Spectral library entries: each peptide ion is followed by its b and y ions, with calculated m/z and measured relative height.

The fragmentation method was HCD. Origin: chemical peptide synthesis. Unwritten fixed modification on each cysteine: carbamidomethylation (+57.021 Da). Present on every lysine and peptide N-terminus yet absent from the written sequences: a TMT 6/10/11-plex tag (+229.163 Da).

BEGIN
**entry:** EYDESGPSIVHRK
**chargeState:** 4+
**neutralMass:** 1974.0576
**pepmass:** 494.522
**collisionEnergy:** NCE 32
mass/charge,relative abundance,assignment
335.222,40,y3++
355.896,340,y7+++
359.213,100,b1
374.903,140,y8+++
376.276,170,y1
384.756,110,y4++
403.914,20,y9+++
441.298,120,y5++
484.814,390,y6++
522.276,200,b2
533.340,999,y7++
561.851,759,y8++
605.367,549,y9++
637.303,549,b3
669.888,50,y10++
766.346,330,b4
853.378,60,b5
910.399,60,b6
END

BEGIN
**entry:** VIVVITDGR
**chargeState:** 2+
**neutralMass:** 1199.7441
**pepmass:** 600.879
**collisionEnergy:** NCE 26
mass/charge,relative abundance,assignment
175.119,40,y1
232.140,999,y2
329.239,190,b1
347.167,10,y3
442.323,120,b2
448.215,10,y4
541.391,120,b3
561.299,30,y5
640.460,150,b4
660.367,60,y6
753.544,120,b5
759.436,100,y7
854.591,40,b6
872.520,220,y8
969.618,759,b7
1026.640,20,b8
END

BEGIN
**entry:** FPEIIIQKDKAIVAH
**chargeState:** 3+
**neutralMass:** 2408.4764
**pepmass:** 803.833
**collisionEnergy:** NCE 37
mass/charge,relative abundance,assignment
156.077,999,y1
227.114,290,y2
326.182,130,y3
377.239,939,b1
439.266,30,y4
474.291,30,b2
510.303,30,y5
603.334,190,b3
670.427,30,y8++
714.455,70,b8++
716.418,190,b4
734.456,50,y9++
771.968,230,b9++
790.998,80,y10++
829.502,150,b5
847.540,30,y11++
867.561,150,y6
904.082,140,y12++
942.586,60,b6
950.597,80,b10++
982.588,50,y7
986.116,120,b11++
1017.130,270,y14++
1042.658,130,b12++
1070.645,30,b7
1092.192,80,b13++
1127.711,200,b14++
1339.846,20,y8
1542.930,20,b9
1580.989,20,y10
END

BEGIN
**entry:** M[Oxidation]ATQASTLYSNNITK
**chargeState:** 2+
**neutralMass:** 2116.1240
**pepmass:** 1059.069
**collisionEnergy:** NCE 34
mass/charge,relative abundance,assignment
376.276,975,y1
377.206,325,b1
448.243,144,b2
477.323,999,y2
549.290,205,b3
590.407,253,y3
677.349,205,b4
685.380,96,y10++
704.450,289,y4
748.386,205,b5
818.493,301,y5
835.418,144,b6
905.525,626,y6
1049.550,180,b8
1068.589,566,y7
1181.673,349,y8
1212.613,144,b9
1282.720,313,y9
1369.752,445,y10
1440.790,265,y11
1568.848,120,y12
1740.933,120,y14
END

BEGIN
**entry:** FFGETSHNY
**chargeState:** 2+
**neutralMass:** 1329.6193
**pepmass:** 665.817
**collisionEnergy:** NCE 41
mass/charge,relative abundance,assignment
182.081,50,y1
296.124,40,y2
377.239,649,b1
433.183,60,y3
518.258,10,b7++
520.215,10,y4
524.307,390,b2
581.328,480,b3
710.371,999,b4
811.419,549,b5
898.451,390,b6
END

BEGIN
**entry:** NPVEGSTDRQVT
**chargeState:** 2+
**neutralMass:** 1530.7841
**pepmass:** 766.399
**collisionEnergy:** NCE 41
mass/charge,relative abundance,assignment
120.066,30,y1
344.213,999,b1
441.266,150,b2
503.294,490,y4
540.334,260,b3
593.307,220,b9++
618.321,50,y5
657.336,80,b10++
669.377,310,b4
706.870,40,b11++
719.368,30,y6
726.398,150,b5
806.400,40,y7
813.430,130,b6
863.422,370,y8
914.478,60,b7
992.464,170,y9
1029.505,210,b8
1091.533,70,y10
1185.606,20,b9
1188.585,529,y11
1313.665,50,b10
END

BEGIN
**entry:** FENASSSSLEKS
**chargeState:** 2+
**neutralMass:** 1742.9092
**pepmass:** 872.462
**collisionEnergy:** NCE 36
mass/charge,relative abundance,assignment
377.239,759,b1
463.308,939,y2
506.281,959,b2
592.350,639,y3
620.324,999,b3
691.361,629,b4
705.434,290,y4
778.393,519,b5
792.466,380,y5
819.941,500,b11++
865.425,350,b6
879.498,430,y6
952.457,380,b7
966.531,490,y7
1039.489,500,b8
1053.562,649,y8
1124.600,490,y9
1152.573,320,b9
1238.643,430,y10
1281.616,619,b10
1367.685,330,y11
END

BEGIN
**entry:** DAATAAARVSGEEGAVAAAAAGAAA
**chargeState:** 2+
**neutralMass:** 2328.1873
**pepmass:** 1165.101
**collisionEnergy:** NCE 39
mass/charge,relative abundance,assignment
161.092,60,y2
345.197,300,b1
416.234,150,b2
487.271,140,b3
588.319,90,b4
659.356,130,b5
665.352,90,b12++
729.873,190,b13++
730.393,170,b6
758.384,210,b14++
793.902,849,b15++
801.430,70,b7
843.436,869,b16++
878.955,999,b17++
914.474,919,b18++
949.992,559,b19++
985.511,240,b20++
1021.029,100,b21++
1049.540,130,b22++
END

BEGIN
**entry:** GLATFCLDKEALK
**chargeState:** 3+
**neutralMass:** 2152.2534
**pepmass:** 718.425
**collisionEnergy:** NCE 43
mass/charge,relative abundance,assignment
287.192,769,b1
376.276,999,y1
400.276,819,b2
471.313,679,b3
489.360,400,y2
523.852,909,y5++
560.397,559,y3
572.361,599,b4
581.366,90,y6++
637.908,80,y7++
689.440,270,y4
717.923,120,y8++
719.429,300,b5
732.918,120,b9++
791.457,70,y9++
797.439,280,b10++
832.958,160,b11++
841.981,100,y10++
877.500,60,y11++
879.460,240,b6
992.544,70,b7
1046.697,70,y5
1107.571,380,b8
1161.724,60,y6
END

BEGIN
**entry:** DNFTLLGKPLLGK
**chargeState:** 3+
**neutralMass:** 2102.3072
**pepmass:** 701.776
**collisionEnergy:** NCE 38
mass/charge,relative abundance,assignment
345.197,310,b1
376.276,160,y1
433.297,460,y2
459.240,210,b2
546.381,250,y3
557.392,70,y6++
585.902,190,y7++
606.308,180,b3
642.444,70,y8++
659.465,80,y4
674.405,699,b8++
698.986,110,y9++
707.356,290,b4
749.510,70,y10++
756.518,999,y5
779.474,100,b10++
820.440,270,b5
823.044,70,y11++
836.016,90,b11++
933.524,200,b6
990.546,160,b7
1170.797,50,y7
END

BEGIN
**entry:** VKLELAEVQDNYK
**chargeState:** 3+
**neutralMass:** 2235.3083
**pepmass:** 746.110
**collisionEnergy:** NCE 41
mass/charge,relative abundance,assignment
329.239,150,b1
343.752,130,b2++
376.276,470,y1
400.294,120,b3++
464.815,999,b4++
521.357,460,b5++
539.339,210,y2
556.876,470,b6++
621.397,509,b7++
653.382,280,y3
670.931,70,b8++
686.497,70,b2
734.961,20,b9++
768.409,150,y4
792.474,30,b10++
799.581,40,b3
896.468,80,y5
928.623,100,b4
995.536,30,y6
1041.707,50,b5
1112.744,50,b6
1124.578,20,y7
1195.616,10,y8
1241.787,50,b7
END

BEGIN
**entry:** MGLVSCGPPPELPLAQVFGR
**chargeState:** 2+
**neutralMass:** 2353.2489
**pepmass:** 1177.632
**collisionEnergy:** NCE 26
mass/charge,relative abundance,assignment
232.140,220,y2
361.211,260,b1
379.209,280,y3
531.316,400,b3
606.336,130,y5
630.385,999,b4
677.373,210,y6
717.417,450,b5
877.447,480,b6
887.510,679,y8
934.469,829,b7
1000.594,380,y9
1031.521,120,b8
1323.742,180,y12
1354.670,240,b11
1420.795,450,y13
1477.816,240,y14
1724.879,190,y16
END